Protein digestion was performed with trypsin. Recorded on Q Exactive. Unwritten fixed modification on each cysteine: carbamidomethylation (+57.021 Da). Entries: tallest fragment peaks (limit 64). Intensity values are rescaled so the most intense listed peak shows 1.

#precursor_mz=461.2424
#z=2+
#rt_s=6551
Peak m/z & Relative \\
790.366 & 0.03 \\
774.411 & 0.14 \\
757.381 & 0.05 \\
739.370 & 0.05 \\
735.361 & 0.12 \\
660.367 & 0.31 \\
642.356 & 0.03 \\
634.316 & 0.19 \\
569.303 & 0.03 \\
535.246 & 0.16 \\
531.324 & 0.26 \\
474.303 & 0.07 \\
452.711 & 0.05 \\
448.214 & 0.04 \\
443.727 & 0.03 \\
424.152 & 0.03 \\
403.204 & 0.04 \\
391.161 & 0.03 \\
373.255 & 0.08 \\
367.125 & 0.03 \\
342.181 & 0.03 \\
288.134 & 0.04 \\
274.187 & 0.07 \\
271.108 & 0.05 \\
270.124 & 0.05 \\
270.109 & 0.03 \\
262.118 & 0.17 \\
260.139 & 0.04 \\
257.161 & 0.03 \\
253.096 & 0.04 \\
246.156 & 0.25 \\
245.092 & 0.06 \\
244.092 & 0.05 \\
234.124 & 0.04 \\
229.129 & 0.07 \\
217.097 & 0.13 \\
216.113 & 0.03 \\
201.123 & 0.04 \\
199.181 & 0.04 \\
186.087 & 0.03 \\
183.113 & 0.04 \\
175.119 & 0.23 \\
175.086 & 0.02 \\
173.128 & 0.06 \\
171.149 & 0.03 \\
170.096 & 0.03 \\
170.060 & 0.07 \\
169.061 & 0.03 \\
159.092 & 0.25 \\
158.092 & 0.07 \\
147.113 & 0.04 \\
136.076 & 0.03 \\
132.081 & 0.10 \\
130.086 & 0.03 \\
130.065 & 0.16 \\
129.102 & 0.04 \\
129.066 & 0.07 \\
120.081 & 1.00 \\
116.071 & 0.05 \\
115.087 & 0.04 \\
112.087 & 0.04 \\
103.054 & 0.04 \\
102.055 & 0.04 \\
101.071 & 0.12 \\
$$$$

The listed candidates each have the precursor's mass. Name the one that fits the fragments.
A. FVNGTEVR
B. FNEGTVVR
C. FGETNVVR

B: FNEGTVVR. b and y ions matched in the spectrum: 3 for A, 9 for B and 4 for C.

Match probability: 99%
Ion assignments:
mz,ion
175.119,y(1)+
274.187,y(2)+
373.255,y(3)+
474.303,y(4)+
531.324,y(5)+
660.367,y(6)+
774.411,y(7)+
262.118,b(2)+
391.161,b(3)+
158.092,y(1)-NH3+
257.161,y(2)-NH3+
642.356,y(6)-H2O+
757.381,y(7)-NH3+
245.092,b(2)-NH3+
234.124,a(2)+
173.128,internal TV-CO
183.113,internal TV-H2O
201.123,internal TV
244.092,internal NE
102.055,imm. E
112.087,imm. R-NH3
120.081,imm. F
Another precursor seems to contribute: WTVSSDAR/2 at m/z 461.22, with y(2)+ 246.156, b(2)+ 288.134, y(4)+ 448.214, y(5)+ 535.246, y(6)+ 634.316, y(7)+ 735.361